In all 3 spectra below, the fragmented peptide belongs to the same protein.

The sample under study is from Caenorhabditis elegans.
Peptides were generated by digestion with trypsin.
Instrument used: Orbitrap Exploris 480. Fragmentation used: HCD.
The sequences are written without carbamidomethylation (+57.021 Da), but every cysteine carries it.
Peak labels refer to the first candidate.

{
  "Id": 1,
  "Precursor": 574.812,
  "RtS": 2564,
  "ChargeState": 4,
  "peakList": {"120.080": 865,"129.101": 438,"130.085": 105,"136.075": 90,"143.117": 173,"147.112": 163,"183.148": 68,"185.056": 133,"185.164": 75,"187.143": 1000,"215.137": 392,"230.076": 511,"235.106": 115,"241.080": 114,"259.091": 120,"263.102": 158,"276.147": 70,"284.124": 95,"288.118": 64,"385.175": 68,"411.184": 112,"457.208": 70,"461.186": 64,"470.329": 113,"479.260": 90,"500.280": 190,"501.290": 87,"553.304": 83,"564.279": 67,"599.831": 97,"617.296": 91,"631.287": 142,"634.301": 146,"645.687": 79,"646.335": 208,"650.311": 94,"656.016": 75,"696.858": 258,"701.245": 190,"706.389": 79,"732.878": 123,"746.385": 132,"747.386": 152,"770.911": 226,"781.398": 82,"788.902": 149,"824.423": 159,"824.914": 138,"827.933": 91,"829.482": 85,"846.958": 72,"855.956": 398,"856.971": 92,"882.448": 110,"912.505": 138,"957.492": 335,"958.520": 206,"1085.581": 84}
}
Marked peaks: 147.112: y1; 631.287: y5; 957.492: y8; 1085.581: y9; 599.831: y10 2+; 706.389: y12 2+; 770.911: y13 2+; 855.956: y15 2+; 912.505: y16 2+; 215.137: b2; 129.101: y1-H2O; 130.085: y1-NH3; 846.958: y15-H2O 2+; 187.143: a2
Rank 1: TLEEIGLENVLKPTKPEEEK
Reliability: almost certain, 99%

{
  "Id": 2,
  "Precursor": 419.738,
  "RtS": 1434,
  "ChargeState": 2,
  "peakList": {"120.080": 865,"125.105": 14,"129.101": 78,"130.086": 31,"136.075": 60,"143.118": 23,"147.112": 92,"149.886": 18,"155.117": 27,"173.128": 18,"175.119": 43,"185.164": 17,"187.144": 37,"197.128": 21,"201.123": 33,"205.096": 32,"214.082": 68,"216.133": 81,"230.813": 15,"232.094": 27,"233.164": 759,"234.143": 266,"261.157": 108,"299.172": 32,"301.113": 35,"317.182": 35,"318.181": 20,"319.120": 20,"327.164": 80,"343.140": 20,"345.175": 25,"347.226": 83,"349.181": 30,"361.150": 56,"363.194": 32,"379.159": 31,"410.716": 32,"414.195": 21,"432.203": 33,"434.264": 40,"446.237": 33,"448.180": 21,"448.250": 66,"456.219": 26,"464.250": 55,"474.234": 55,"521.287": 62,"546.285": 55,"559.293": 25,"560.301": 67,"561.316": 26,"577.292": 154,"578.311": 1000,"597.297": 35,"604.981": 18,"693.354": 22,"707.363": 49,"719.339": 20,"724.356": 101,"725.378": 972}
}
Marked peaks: 147.112: y1; 234.143: y2; 347.226: y3; 434.264: y4; 521.287: y5; 578.311: y6; 725.378: y7; 363.194: y7 2+; 261.157: b2; 318.181: b3; 129.101: y1-H2O; 130.086: y1-NH3; 216.133: y2-H2O; 560.301: y6-H2O; 707.363: y7-H2O; 474.234: b5-H2O; 233.164: a2; 173.128: internal SI-CO; 201.123: internal SI; 205.096: internal FG; 214.082: internal GSS-H2O; 232.094: internal GSS; 345.175: internal GSSI; 379.159: internal FGSS; 120.080: imm. F
Rank 1: IFGSSISK
Reliability: almost certain, 99%

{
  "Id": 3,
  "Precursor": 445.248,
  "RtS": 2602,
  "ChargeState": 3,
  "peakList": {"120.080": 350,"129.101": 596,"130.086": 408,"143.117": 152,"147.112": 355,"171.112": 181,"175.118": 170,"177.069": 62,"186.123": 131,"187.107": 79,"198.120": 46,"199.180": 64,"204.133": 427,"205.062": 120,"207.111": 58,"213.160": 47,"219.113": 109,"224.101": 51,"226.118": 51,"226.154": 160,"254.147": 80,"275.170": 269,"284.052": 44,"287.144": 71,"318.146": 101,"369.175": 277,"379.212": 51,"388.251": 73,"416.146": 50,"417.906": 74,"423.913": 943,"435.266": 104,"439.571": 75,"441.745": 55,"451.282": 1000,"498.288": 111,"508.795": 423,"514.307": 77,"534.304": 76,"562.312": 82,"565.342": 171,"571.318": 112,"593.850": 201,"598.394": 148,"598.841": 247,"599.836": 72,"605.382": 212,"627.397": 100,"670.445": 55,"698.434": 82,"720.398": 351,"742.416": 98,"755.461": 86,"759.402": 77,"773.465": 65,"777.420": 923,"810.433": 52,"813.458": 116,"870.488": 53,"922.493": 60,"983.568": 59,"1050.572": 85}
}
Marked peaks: 147.112: y1; 204.133: y2; 275.170: y3; 388.251: y4; 598.394: y6; 451.282: y8 2+; 508.795: y9 2+; 565.342: y10 2+; 593.850: y11 2+; 205.062: b2; 318.146: b3; 129.101: y1-H2O; 130.086: y1-NH3; 186.123: y2-H2O; 187.107: y2-NH3; 254.147: b3-CH4SO; 369.175: b4-CH4SO; 177.069: a2; 423.913: precursor-CH4SO 3+; 439.571: precursor-NH3 3+; 514.307: internal FRPL; 120.080: imm. F
Rank 1: M(ox)GIDFRPLIAGK
Reliability: almost certain, 99%

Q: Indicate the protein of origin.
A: Conserved oligomeric Golgi complex subunit 8 (cogc-8, O44502).

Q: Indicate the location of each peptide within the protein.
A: MGIDFRPLIAGK (324-335), IFGSSISK (477-484), TLEEIGLENVLKPTKPEEEK (520-539).

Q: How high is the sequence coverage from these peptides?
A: Coverage = 40/743 residues = 5%.